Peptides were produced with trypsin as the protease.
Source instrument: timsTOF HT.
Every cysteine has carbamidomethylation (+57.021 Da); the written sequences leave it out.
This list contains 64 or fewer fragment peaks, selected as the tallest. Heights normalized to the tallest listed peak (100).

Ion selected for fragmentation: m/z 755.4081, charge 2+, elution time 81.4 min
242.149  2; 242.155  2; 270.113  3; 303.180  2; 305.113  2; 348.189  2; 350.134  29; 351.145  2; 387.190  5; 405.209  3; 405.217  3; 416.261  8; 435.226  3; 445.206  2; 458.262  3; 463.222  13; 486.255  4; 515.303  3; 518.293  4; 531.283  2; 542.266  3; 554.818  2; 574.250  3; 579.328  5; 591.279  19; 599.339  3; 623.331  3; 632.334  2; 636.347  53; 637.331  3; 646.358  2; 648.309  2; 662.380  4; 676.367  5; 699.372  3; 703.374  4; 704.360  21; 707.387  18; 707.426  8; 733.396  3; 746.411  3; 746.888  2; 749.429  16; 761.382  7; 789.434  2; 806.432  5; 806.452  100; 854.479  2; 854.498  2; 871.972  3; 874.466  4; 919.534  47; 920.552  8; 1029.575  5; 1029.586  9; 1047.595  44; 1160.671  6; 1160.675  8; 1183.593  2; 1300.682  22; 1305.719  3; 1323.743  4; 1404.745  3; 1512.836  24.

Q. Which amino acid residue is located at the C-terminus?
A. That is arginine (R).

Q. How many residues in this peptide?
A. 13 residues.

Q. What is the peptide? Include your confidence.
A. DAYIQLGLGYLQR
Estimated probability: 0.99

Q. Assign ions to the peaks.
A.
int. IQ 242.149
y2 303.180
int. AYI 348.189
b3 350.134
y3 416.261
a4 435.226
b4-H2O 445.206
b4 463.222
b5-NH3 574.250
y4 579.328
b5 591.279
y5 636.347
y11++ 662.380
a6 676.367
b6 704.360
precursor-H2O++ 746.411
precursor-NH3++ 746.888
y6 749.429
b7 761.382
y7-NH3 789.434
y7 806.452
b8 874.466
y8 919.534
y9 1047.595
y10 1160.675
y11 1323.743

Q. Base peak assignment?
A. The peak at m/z 806.452 is y7: the last 7 residues (GLGYLQR), charge 1+.

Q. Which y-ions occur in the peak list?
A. y2, y3, y4, y5, y6, y7, y8, y9, y10 and y11.

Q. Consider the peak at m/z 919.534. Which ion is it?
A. The peak at m/z 919.534 comes from y8, that is, the last 8 residues (LGLGYLQR), charge 1+.

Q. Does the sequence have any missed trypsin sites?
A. Missed sites: 0.